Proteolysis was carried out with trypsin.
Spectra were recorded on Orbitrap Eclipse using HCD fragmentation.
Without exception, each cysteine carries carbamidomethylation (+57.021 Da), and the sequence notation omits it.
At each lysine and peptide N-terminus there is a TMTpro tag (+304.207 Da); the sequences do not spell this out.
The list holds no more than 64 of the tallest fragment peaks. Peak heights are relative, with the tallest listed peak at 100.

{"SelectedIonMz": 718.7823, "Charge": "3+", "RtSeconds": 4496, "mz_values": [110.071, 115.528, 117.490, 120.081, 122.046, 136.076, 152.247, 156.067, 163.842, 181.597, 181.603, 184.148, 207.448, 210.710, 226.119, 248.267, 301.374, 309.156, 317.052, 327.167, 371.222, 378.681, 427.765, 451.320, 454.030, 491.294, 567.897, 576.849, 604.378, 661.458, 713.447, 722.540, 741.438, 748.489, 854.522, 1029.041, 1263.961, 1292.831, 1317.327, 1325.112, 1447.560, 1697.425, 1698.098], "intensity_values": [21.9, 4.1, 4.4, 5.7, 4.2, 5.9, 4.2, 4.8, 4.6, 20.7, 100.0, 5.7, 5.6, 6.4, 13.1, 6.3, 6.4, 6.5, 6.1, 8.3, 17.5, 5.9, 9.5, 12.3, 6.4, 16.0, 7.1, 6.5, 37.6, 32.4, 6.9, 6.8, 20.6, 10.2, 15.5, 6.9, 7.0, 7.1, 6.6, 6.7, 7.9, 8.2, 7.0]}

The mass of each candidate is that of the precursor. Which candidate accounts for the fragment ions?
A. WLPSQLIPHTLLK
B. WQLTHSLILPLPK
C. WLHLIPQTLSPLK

WLHLIPQTLSPLK, labeled C.

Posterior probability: 0.99
Marked peaks: b2 (604.378) | y3 (661.458) | H immonium (110.071) | b3 (741.438) | b3(2+) (371.222) | b1 (491.294) | b4 (854.522) | y1 (451.320) | y4 (748.489) | b4(2+) (427.765) | int PQT (327.167) | a3 (713.447) | int PQT-18 (309.156)